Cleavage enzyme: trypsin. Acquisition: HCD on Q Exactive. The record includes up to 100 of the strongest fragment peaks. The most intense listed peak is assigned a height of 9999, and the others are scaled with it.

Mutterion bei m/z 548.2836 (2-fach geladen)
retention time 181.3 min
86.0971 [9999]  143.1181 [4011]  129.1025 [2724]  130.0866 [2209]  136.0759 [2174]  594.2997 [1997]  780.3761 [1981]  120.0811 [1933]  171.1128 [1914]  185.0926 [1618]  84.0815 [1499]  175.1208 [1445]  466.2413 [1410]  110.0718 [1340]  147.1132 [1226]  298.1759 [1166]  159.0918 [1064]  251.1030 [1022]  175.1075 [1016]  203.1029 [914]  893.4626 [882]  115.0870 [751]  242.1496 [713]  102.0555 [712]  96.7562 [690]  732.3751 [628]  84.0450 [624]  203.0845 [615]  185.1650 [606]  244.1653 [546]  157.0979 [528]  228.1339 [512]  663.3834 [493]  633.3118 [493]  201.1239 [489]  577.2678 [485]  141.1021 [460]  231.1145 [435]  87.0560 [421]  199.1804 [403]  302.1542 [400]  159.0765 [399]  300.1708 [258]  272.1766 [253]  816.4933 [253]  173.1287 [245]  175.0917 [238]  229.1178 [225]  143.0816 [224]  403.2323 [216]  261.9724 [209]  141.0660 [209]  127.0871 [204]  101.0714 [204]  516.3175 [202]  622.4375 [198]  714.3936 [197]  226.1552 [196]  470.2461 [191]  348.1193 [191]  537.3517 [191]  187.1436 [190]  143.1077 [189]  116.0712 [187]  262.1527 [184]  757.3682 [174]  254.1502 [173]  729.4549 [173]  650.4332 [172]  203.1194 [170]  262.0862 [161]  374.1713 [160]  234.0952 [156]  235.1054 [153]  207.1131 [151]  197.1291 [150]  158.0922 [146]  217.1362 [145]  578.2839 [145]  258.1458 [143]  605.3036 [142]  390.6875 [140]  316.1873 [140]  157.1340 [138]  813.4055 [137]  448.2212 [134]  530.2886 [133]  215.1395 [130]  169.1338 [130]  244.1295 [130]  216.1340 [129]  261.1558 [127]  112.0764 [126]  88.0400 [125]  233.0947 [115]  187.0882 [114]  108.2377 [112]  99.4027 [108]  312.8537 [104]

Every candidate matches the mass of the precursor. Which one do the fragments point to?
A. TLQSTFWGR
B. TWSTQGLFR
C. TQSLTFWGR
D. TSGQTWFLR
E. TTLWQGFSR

TTLWQGFSR, option E. In terms of matched b and y ions, the counts are 2 for A, 1 for B, 1 for C, 2 for D and 8 for E.

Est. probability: 99%
Labelled peaks:
ion	m/z
y1 +R	175.1208
y2 +S	262.1527
y4 +GF	466.2413
y5 +Q	594.2997
y6 +W	780.3761
y7 +L	893.4626
b2 +TT	203.1029
b3 +L	316.1873
y1-17	158.0922
y5-17	577.2678
b2-18	185.0926
b3-18	298.1759
a2	175.1075
TL-28 internal	187.1436
TL-18 internal	197.1291
TL internal	215.1395
LW-28 internal	272.1766
LW internal	300.1708
immonium Q-17	84.0450
immonium L/I	86.0971
immonium Q	101.0714
immonium F	120.0811
immonium W	159.0918
Probable co-eluting peptide: AVAMVLNNVVYGTHR, charge 3, m/z 548.63; its peaks: b2 171.1128, b3 242.1496, y4 470.2461, y5 633.3118, y6 732.3751